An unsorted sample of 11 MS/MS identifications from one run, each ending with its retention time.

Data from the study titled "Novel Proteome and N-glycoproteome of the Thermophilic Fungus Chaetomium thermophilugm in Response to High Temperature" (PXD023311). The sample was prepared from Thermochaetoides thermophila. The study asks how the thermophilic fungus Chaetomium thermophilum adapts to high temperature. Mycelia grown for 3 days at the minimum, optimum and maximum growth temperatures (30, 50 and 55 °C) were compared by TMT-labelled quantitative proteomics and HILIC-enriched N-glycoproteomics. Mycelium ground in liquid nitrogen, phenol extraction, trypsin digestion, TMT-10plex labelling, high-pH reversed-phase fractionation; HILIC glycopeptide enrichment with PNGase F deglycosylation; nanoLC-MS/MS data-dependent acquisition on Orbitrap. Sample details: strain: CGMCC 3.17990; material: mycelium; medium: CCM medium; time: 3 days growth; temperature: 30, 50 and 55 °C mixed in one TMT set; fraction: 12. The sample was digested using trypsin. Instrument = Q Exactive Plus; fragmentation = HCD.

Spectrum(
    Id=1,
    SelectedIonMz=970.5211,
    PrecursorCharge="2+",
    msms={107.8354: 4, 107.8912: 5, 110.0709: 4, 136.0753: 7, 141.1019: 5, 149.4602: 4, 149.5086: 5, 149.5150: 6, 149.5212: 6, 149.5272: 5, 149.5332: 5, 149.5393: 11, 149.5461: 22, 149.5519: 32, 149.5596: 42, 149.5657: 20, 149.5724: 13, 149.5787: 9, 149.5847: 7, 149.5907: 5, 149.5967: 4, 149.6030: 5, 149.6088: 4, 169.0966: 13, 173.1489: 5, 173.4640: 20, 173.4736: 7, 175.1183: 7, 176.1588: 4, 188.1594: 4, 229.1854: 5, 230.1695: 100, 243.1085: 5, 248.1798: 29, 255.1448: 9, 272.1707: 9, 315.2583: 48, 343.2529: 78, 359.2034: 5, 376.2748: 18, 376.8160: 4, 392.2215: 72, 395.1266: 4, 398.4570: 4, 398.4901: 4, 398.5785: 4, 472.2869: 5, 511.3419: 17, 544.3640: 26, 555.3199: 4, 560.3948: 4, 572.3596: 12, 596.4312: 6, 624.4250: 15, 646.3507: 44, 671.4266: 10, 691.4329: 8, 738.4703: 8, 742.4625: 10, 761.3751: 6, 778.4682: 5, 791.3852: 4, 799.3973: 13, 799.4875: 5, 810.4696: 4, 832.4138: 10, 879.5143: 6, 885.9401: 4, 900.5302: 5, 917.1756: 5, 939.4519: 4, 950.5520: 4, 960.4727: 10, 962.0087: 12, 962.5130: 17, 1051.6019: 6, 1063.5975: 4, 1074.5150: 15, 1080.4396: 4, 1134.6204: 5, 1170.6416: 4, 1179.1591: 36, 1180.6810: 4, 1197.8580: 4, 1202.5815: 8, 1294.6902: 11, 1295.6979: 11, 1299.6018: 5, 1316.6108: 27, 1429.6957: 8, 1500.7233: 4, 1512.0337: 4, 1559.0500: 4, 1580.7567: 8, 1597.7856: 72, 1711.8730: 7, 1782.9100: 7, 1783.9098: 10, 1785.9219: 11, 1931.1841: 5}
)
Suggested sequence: (tmt)-LPAINQNQADSSLSPR
Assignment confidence: 99%
Peak assignments:
230.1695 → cleaved tag
343.2529 → b1
1597.7856 → y15
315.2583 → a1
646.3507 → y6
1316.6108 → y12
511.3419 → b3
962.5130 → parent-NH3²⁺ 13C
1074.5150 → y10
624.4250 → b4
799.3973 → y15²⁺
962.0087 → parent-NH3²⁺
1295.6979 → b10 13C
1294.6902 → b10
832.4138 → y8
960.4727 → y9
272.1707 → y2
255.1448 → y2-NH3
1429.6957 → y13
1580.7567 → y15-NH3
738.4703 → b5
1202.5815 → y11
175.1183 → y1
761.3751 → y7
596.4312 → a4
472.2869 → y4
359.2034 → y3
1500.7233 → y14
Elution time: 20.1 minutes

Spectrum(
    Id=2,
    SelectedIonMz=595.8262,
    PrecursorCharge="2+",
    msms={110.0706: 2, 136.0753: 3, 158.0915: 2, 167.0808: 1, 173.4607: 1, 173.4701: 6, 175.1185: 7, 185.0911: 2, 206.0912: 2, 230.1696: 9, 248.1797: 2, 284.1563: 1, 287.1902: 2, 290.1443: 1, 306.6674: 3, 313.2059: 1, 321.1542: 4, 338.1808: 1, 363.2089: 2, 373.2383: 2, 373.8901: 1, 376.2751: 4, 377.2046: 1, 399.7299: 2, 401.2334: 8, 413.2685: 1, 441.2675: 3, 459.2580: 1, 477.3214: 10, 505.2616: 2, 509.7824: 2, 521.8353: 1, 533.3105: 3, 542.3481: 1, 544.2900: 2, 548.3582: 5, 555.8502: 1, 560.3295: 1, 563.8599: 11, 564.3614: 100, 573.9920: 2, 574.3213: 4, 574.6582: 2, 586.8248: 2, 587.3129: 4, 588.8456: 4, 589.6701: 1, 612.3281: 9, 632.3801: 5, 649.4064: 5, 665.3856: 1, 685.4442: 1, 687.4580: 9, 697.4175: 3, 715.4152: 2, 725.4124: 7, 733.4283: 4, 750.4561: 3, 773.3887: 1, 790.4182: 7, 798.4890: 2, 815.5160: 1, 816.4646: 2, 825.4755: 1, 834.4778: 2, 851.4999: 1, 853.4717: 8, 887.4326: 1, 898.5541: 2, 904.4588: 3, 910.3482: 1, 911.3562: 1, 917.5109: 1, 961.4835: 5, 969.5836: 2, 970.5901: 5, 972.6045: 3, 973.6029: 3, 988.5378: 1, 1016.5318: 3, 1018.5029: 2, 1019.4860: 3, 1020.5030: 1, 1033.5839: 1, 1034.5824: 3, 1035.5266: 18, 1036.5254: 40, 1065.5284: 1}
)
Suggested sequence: (tmt)-GNPNLQYR
Assignment confidence: 99%
Peak assignments:
612.3281 → b4
230.1696 → cleaved tag
853.4717 → b6
401.2334 → b2
790.4182 → y6
175.1185 → y1
725.4124 → b5
587.3129 → parent-NH3²⁺
321.1542 → y2-NH3
697.4175 → a5
904.4588 → y7
1016.5318 → b7
136.0753 → immonium Y
158.0915 → y1-NH3
373.2383 → a2
586.8248 → parent-H2O²⁺
287.1902 → b1
988.5378 → a7
825.4755 → a6
773.3887 → y6-NH3
887.4326 → y7-NH3
338.1808 → y2
Elution time: 11.6 minutes

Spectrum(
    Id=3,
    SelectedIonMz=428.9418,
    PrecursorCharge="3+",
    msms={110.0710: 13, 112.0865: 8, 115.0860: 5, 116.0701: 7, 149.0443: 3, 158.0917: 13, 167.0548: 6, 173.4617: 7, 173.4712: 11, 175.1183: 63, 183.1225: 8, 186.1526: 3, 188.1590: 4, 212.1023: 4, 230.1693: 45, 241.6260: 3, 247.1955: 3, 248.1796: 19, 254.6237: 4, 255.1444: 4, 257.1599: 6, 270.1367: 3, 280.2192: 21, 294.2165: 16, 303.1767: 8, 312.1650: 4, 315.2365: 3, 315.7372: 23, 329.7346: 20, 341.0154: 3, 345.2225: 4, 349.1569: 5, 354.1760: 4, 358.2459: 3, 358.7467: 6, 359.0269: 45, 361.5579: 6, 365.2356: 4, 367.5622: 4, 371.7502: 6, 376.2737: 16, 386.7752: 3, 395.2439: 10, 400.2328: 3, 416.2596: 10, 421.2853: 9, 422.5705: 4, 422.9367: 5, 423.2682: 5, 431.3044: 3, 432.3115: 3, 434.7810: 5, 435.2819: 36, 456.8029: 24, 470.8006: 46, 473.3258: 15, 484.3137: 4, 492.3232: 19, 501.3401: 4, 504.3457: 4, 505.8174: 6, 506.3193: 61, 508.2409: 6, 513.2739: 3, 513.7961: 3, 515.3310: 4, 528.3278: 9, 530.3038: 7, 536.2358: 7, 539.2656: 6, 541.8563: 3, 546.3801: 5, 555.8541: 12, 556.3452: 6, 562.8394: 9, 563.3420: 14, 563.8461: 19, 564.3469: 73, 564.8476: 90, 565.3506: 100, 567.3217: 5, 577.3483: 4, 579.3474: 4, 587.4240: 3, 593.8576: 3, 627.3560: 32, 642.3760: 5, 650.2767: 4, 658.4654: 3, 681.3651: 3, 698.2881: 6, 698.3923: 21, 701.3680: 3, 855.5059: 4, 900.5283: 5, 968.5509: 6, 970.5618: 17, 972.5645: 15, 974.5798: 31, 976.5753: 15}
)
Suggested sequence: (tmt)-K(tmt)APNAAVR
Assignment confidence: 99%
Peak assignments:
175.1183 → y1
506.3193 → b6²⁺
470.8006 → b5²⁺
230.1693 → cleaved tag
435.2819 → b4²⁺
627.3560 → y6
698.3923 → y7
329.7346 → b2²⁺
294.2165 → b1²⁺
158.0917 → y1-NH3
555.8541 → b7²⁺
416.2596 → y4
112.0865 → immonium R-NH3
530.3038 → y5
257.1599 → y2-NH3
423.2682 → parent-NH3³⁺
422.9367 → parent-H2O³⁺
354.1760 → internal-APNA
345.2225 → y3
587.4240 → b1
513.2739 → y5-NH3
681.3651 → y7-NH3
658.4654 → b2
Elution time: 7.6 minutes

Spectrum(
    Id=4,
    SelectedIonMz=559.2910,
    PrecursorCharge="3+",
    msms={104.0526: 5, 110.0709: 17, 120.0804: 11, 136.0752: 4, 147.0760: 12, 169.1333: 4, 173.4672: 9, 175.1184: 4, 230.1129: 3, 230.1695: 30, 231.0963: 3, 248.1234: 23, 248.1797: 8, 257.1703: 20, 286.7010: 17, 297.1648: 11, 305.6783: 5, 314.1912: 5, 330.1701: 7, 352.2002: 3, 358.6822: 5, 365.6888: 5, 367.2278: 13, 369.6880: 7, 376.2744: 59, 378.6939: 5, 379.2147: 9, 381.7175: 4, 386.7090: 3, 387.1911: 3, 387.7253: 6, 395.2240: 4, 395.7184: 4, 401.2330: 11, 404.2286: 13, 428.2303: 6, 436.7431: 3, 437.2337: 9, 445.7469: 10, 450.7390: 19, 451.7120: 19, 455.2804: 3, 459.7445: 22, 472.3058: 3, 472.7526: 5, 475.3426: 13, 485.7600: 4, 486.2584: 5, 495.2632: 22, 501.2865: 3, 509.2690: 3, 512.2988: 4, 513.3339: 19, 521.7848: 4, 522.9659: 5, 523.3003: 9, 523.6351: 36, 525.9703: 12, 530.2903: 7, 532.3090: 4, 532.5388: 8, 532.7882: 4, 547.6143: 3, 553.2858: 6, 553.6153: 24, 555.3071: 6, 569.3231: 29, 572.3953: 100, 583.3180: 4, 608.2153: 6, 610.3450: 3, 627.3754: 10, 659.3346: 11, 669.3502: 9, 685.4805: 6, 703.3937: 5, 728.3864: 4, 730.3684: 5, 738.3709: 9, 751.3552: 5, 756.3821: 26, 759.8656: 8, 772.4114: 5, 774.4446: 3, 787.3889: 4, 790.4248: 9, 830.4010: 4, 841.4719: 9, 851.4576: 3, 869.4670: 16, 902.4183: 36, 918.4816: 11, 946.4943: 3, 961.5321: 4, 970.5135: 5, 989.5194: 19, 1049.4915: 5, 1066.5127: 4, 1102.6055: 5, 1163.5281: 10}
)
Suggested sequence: (tmt)-HYEAGDFNHK(tmt)
Assignment confidence: 99%
Peak assignments:
376.2744 → y1
902.4183 → b6
230.1695 → cleaved tag
553.6153 → parent-NH3³⁺
257.1703 → y2²⁺
513.3339 → y2
451.7120 → b6²⁺
110.0709 → immonium H
367.2278 → b1
120.0804 → immonium F
659.3346 → b3
627.3754 → y3
1163.5281 → b8
379.2147 → y4-NH3²⁺
330.1701 → b3²⁺
530.2903 → b2
387.7253 → y4²⁺
553.2858 → parent-H2O³⁺
730.3684 → b4
1049.4915 → b7
305.6783 → y3-NH3²⁺
314.1912 → y3²⁺
365.6888 → b4²⁺
787.3889 → b5
136.0752 → immonium Y
774.4446 → y4
610.3450 → y3-NH3
509.2690 → y7²⁺
946.4943 → y6
Elution time: 11.1 minutes

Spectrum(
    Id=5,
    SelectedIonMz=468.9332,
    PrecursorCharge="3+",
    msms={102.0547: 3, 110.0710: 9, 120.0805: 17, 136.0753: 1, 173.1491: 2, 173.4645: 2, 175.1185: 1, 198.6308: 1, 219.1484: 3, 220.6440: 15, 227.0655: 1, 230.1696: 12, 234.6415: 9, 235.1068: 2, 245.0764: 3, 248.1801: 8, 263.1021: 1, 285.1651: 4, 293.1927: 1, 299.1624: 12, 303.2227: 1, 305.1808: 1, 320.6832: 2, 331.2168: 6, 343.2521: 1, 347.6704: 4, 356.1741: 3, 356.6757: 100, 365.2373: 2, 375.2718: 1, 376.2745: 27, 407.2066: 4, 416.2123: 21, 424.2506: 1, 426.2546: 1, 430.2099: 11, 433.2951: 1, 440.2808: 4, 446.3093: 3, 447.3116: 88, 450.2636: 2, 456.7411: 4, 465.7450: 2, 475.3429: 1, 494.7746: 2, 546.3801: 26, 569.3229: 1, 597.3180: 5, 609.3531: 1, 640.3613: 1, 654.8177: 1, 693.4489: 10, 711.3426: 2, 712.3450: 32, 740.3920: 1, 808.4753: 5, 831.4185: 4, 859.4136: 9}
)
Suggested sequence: (tmt)-THEDFVAK(tmt)
Assignment confidence: 99%
Peak assignments:
356.6757 → b4²⁺
447.3116 → y2
712.3450 → b4
376.2745 → y1
546.3801 → y3
120.0805 → immonium F
230.1696 → cleaved tag
299.1624 → b3²⁺
430.2099 → b5²⁺
693.4489 → y4
859.4136 → b5
110.0710 → immonium H
234.6415 → b2²⁺
331.2168 → b1
808.4753 → y5
597.3180 → b3
440.2808 → a2
347.6704 → b4-H2O²⁺
831.4185 → a5
102.0547 → immonium E
245.0764 → internal-ED
235.1068 → internal-DF-CO
450.2636 → b2-H2O
227.0655 → internal-ED-H2O
569.3229 → a3
263.1021 → internal-DF
303.2227 → a1
Elution time: 12.7 minutes

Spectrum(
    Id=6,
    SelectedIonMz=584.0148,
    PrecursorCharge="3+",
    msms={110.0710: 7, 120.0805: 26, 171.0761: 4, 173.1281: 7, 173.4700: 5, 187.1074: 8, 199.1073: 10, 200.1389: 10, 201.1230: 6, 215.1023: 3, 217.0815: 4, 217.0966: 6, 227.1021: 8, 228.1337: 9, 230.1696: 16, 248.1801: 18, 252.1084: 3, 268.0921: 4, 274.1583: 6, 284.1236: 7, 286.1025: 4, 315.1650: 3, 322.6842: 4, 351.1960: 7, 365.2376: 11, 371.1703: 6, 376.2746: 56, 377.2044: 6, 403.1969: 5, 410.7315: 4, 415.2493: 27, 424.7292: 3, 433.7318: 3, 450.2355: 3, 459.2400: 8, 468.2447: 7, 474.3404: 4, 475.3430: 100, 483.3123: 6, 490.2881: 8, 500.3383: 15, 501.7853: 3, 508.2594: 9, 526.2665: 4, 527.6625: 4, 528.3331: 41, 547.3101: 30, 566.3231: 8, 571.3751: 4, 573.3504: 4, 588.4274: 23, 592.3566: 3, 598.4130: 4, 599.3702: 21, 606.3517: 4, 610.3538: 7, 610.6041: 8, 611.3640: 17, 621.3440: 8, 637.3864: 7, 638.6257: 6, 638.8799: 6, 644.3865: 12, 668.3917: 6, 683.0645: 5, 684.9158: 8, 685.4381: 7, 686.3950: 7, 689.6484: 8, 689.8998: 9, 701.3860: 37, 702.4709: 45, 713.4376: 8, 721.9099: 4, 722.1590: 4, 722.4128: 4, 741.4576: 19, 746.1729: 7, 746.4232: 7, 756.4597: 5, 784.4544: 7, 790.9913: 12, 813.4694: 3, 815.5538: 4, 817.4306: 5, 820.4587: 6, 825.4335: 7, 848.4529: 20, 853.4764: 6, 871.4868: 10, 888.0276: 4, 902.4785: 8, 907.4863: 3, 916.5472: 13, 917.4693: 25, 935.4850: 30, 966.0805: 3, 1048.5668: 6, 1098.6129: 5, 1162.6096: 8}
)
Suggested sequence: (tmt)-M(ox)LGPGFSINIVK(tmt)
Assignment confidence: 99%
Peak assignments:
475.3430 → y2
376.2746 → y1
702.4709 → y4
701.3860 → b5
935.4850 → b7
547.3101 → b3
120.0805 → immonium F
917.4693 → b7-H2O
588.4274 → y3
848.4529 → b6
230.1696 → cleaved tag
871.4868 → b7-CH4SO
200.1389 → internal-IN-CO
228.1337 → internal-IN
490.2881 → b2
1162.6096 → b9
173.1281 → internal-SI-CO
784.4544 → b6-CH4SO
685.4381 → y4-NH3
637.3864 → b5-CH4SO
201.1230 → internal-SI
377.2044 → b1
820.4587 → a6
1048.5668 → b8
483.3123 → b3-CH4SO
1098.6129 → b9-CH4SO
815.5538 → y5
315.1650 → internal-SIN
907.4863 → a7
Elution time: 29.6 minutes

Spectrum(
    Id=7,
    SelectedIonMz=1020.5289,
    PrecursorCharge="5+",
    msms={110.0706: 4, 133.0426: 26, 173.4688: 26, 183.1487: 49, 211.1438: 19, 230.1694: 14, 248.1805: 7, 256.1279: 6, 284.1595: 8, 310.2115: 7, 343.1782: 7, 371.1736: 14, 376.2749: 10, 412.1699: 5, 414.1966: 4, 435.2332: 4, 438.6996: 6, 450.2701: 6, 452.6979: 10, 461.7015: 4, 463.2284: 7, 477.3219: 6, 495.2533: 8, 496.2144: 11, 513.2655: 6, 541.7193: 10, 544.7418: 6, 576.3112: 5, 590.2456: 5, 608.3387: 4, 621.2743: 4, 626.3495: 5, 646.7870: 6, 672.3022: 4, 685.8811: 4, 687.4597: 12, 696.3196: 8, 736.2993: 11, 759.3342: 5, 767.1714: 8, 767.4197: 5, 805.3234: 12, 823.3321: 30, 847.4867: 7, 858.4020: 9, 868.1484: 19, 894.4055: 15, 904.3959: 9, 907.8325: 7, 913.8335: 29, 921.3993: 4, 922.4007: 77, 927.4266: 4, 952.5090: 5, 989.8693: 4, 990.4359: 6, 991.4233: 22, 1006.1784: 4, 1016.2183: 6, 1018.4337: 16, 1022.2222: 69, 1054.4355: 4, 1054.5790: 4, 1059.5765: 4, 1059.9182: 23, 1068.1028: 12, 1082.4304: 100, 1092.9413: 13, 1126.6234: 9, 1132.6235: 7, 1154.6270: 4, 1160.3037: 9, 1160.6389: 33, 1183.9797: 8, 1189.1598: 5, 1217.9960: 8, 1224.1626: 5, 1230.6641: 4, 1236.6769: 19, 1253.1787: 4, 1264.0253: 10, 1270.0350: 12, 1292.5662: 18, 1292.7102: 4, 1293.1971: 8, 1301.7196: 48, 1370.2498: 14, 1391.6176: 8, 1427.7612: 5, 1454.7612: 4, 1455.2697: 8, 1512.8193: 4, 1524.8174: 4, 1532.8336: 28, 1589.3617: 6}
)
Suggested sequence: (tmt)-EM(ox)DDSVC(cam)PIVGTATTVLPLDHPQLEGK(tmt)EEEK(tmt)EC(cam)PITK(tmt)
Assignment confidence: 99%
Peak assignments:
1082.4304 → b7
922.4007 → b6
1022.2222 → y20³⁺
183.1487 → internal-PI-CO
1301.7196 → y16²⁺
1160.6389 → y24³⁺ 13C
823.3321 → b5
913.8335 → y17³⁺
1532.8336 → y20²⁺
133.0426 → immonium C(cam)
1059.9182 → y21³⁺
868.1484 → y16³⁺
211.1438 → internal-PI
1236.6769 → y27³⁺
1292.5662 → b9
1018.4337 → b7-CH4SO
894.4055 → a6
230.1694 → cleaved tag
371.1736 → internal-C(cam)PI
1370.2498 → y17²⁺
1092.9413 → y22³⁺
1068.1028 → y12²⁺
805.3234 → b5-H2O
687.4597 → y4
736.2993 → b4
376.2749 → y1
1160.3037 → y24³⁺
904.3959 → b6-H2O
1126.6234 → y23³⁺
858.4020 → b6-CH4SO
1293.1971 → y16-NH3²⁺
1183.9797 → y25³⁺
310.2115 → internal-PIV
1132.6235 → y13²⁺
463.2284 → internal-PLDH
847.4867 → y5
1589.3617 → y21²⁺
477.3219 → y2
1427.7612 → y18²⁺
1189.1598 → y14²⁺
759.3342 → b5-CH4SO
989.8693 → y19³⁺
1054.4355 → a7
1292.7102 → y16-H2O²⁺
621.2743 → b3
672.3022 → b4-CH4SO
110.0706 → immonium H
Elution time: 25.2 minutes

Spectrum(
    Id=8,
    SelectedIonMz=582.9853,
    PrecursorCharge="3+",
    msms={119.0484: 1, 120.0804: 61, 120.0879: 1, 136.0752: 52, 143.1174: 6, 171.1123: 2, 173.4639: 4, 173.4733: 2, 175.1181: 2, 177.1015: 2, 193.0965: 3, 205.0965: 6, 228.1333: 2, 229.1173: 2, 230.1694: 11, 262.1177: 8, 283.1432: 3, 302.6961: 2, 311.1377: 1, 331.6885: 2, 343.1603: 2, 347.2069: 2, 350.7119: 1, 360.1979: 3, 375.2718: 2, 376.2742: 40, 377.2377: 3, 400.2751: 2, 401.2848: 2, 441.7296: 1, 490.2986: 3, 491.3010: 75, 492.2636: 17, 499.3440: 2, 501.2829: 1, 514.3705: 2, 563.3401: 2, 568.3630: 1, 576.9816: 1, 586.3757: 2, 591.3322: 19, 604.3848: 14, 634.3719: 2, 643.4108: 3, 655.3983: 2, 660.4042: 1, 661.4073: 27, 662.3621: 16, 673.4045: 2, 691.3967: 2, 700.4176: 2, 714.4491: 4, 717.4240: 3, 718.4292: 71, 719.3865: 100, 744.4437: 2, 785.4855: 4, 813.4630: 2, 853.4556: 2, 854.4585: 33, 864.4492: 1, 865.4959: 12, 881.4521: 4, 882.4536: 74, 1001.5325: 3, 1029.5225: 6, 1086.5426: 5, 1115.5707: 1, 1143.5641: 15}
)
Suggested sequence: (tmt)-FDVAGYFGGLDK(tmt)
Assignment confidence: 99%
Peak assignments:
719.3865 → b5
491.3010 → y2
882.4536 → b6
718.4292 → y5
120.0804 → immonium F
136.0752 → immonium Y
376.2742 → y1
854.4585 → a6
661.4073 → y4
591.3322 → b3
492.2636 → b2
1143.5641 → b9
604.3848 → y3
865.4959 → y6
230.1694 → cleaved tag
262.1177 → internal-FGG
205.0965 → internal-FG
1029.5225 → b7
143.1174 → internal-VA-CO
1086.5426 → b8
1001.5325 → a7
377.2377 → b1
283.1432 → internal-YF-CO
177.1015 → internal-FG-CO
171.1123 → internal-VA
302.6961 → y3²⁺
586.3757 → y3-H2O
700.4176 → y5-H2O
563.3401 → a3
228.1333 → internal-VAG
691.3967 → a5
343.1603 → internal-DVAG
229.1173 → internal-LD
1115.5707 → a9
576.9816 → parent-H2O³⁺
350.7119 → y5-H2O²⁺
311.1377 → internal-YF
864.4492 → b6-H2O
Looks chimeric with: (tmt)-AVVSSASEAAELLLR (3+), giving y1 175.1181, b2 400.2751, y3 401.2848, b3 499.3440, y4 514.3705, y5 643.4108, b5 673.4045, y6 714.4491, b6 744.4437, y7 785.4855
Elution time: 32.8 minutes

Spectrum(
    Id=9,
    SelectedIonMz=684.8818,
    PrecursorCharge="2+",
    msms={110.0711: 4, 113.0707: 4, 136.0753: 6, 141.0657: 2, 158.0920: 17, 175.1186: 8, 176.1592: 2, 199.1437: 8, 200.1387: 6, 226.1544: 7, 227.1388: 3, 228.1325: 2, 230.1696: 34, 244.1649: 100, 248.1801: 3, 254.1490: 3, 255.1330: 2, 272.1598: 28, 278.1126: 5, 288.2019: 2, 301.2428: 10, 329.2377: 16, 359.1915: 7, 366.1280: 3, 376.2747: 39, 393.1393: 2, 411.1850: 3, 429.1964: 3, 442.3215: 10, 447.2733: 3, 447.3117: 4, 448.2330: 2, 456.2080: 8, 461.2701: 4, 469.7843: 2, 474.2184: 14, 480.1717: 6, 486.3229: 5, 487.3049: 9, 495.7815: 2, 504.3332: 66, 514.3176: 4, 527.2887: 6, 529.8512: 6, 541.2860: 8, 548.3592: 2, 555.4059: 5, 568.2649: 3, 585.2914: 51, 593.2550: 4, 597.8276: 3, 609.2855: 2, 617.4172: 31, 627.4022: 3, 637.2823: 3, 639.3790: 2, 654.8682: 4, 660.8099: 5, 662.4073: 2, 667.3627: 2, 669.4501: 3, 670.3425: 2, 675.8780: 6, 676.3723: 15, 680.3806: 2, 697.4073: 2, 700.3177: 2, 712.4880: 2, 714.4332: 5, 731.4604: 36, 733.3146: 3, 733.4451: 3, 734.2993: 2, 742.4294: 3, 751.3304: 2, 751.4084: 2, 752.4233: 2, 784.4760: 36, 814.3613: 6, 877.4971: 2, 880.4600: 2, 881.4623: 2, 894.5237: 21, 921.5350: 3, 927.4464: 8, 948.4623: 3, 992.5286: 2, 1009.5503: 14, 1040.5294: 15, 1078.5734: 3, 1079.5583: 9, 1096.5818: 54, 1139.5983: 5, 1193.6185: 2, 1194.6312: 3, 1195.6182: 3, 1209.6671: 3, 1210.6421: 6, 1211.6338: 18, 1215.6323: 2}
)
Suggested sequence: (tmt)-VLINDHC(cam)LR
Assignment confidence: 99%
Peak assignments:
585.2914 → y4
784.4760 → b5
230.1696 → cleaved tag
158.0920 → y1-NH3
329.2377 → b1
1040.5294 → y8
676.3723 → parent-NH3²⁺
442.3215 → b2
301.2428 → a1
541.2860 → b7²⁺
175.1186 → y1
927.4464 → y7
814.3613 → y6
675.8780 → parent-H2O²⁺
555.4059 → b3
110.0711 → immonium H
461.2701 → b6²⁺
921.5350 → b6
669.4501 → b4
568.2649 → y4-NH3
597.8276 → b8²⁺
288.2019 → y2
700.3177 → y5
448.2330 → y3
Elution time: 15.9 minutes

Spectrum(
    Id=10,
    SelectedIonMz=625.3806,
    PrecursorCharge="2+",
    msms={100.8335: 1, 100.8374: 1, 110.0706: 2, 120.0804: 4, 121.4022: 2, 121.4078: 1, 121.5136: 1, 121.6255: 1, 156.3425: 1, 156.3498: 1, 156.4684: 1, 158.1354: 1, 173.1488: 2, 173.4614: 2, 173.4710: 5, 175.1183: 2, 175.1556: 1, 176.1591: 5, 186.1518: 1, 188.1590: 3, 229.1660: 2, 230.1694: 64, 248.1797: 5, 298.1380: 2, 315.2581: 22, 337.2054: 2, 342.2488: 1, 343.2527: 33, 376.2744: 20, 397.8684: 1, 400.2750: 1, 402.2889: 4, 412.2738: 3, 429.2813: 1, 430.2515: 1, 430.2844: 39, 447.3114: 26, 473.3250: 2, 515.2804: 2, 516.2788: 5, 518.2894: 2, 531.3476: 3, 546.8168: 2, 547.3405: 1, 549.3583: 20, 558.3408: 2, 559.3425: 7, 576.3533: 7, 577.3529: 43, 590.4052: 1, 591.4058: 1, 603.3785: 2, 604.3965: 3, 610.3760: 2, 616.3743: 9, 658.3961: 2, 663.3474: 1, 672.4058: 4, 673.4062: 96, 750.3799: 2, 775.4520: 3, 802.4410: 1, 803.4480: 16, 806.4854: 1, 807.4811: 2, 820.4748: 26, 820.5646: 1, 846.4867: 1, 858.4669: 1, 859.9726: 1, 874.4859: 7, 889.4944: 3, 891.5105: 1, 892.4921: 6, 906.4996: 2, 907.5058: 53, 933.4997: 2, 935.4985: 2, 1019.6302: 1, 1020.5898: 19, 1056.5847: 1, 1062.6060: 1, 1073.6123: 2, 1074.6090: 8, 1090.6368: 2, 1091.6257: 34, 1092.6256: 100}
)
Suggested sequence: (tmt)-LSFPEAK(tmt)
Assignment confidence: 99%
Peak assignments:
673.4062 → y4
230.1694 → cleaved tag
907.5058 → y6
577.3529 → b3
430.2844 → b2
343.2527 → b1
447.3114 → y2
820.4748 → y5
315.2581 → a1
549.3583 → a3
376.2744 → y1
803.4480 → b5
616.3743 → parent-H2O²⁺
874.4859 → b6
559.3425 → b3-H2O
576.3533 → y3
402.2889 → a2
120.0804 → immonium F
775.4520 → a5
412.2738 → b2-H2O
889.4944 → y6-H2O
298.1380 → internal-PEA
337.2054 → y4²⁺
558.3408 → y3-H2O
846.4867 → a6
Elution time: 22.7 minutes

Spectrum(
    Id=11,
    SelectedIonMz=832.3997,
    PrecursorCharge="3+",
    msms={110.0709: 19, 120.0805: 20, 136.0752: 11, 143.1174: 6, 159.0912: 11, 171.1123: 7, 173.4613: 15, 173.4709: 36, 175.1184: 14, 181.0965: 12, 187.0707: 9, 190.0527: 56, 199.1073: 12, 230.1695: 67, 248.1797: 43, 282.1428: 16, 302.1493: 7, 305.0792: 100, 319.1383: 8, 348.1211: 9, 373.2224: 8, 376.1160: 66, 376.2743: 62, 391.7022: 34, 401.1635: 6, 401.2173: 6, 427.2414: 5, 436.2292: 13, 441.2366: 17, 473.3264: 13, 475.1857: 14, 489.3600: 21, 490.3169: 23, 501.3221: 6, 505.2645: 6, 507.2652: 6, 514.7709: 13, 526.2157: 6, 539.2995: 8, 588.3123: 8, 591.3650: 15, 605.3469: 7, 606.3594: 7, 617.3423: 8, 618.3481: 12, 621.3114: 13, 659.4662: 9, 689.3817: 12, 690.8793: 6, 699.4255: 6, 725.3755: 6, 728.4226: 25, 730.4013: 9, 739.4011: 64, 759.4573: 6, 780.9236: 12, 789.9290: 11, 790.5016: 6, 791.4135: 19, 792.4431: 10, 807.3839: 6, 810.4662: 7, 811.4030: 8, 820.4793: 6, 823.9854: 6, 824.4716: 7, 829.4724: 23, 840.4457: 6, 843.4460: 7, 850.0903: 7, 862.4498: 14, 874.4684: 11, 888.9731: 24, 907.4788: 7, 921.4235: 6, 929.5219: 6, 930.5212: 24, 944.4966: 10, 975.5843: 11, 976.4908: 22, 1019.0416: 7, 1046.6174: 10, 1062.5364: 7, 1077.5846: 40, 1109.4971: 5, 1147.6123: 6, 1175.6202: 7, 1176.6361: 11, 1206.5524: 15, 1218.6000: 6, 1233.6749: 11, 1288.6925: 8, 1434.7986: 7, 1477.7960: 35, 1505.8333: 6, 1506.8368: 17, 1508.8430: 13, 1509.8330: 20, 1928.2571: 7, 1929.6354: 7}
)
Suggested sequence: (ac)-M(ox)DAVDEPTTPFGVFTTHTNK(tmt)
Assignment confidence: 99%
Peak assignments:
305.0792 → b2
230.1695 → cleaved tag
376.1160 → b3
739.4011 → y11²⁺
376.2743 → y1
190.0527 → b1
1077.5846 → y7
1477.7960 → y11
728.4226 → y4
888.9731 → y14²⁺
930.5212 → y6
829.4724 → y5
490.3169 → y2
120.0805 → immonium F
110.0709 → immonium H
591.3650 → y3
475.1857 → b4
780.9236 → y12-H2O²⁺
199.1073 → internal-PT
181.0965 → internal-PT-H2O
1233.6749 → y9
789.9290 → y12²⁺
944.4966 → y15-H2O²⁺
187.0707 → internal-DA
730.4013 → y11-H2O²⁺
348.1211 → a3
617.3423 → y9²⁺
539.2995 → y7²⁺
302.1493 → internal-PFG
171.1123 → internal-AV
401.2173 → internal-PFGV
401.1635 → internal-DAVD
690.8793 → y10²⁺
840.4457 → y13²⁺
143.1174 → internal-AV-CO
526.2157 → b5-CH4SO
Elution time: 28.3 minutes